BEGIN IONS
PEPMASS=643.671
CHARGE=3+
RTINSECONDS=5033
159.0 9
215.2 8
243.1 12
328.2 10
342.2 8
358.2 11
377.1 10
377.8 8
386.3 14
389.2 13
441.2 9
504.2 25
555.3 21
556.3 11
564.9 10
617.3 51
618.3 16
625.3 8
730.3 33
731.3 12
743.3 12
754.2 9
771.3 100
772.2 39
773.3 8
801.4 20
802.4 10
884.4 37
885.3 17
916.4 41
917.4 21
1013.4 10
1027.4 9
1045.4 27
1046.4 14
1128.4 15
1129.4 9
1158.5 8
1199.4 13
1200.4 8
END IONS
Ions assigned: 328.2: b2+, 386.3: b6++, 389.2: y3+, 441.2: b3+, 504.2: y4+, 555.3: b4+, 564.9: b9++, 617.3: y5+, 618.3: y5+ M+1, 625.3: b5-NH3+, 730.3: y6+, 731.3: y6+ M+1, 743.3: a6+, 754.2: b6-NH3+, 771.3: b6+, 772.2: b6+ M+1, 801.4: y7+, 802.4: y7+ M+1, 884.4: b7+, 885.3: b7+ M+1, 916.4: y8+, 917.4: y8+ M+1, 1013.4: b8+, 1045.4: y9+, 1046.4: y9+ M+1, 1128.4: b9+, 1129.4: b9+ M+1, 1158.5: y10+, 1199.4: b10+, 1200.4: b10+ M+1
Match: (+57.02)-NRLNSELEDAIIDLEK
Assignment confidence: 0.65
Neutral mass: 1927.991 Da

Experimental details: Sample origin: Exaiptasia diaphana. The sample: material: host tissue fraction (symbionts removed). The protein sample was treated with trypsin for digestion. MS2 spectra: HCD, acquired on Orbitrap Fusion Lumos. The fragment scans are low resolution (about ±0.5 m/z).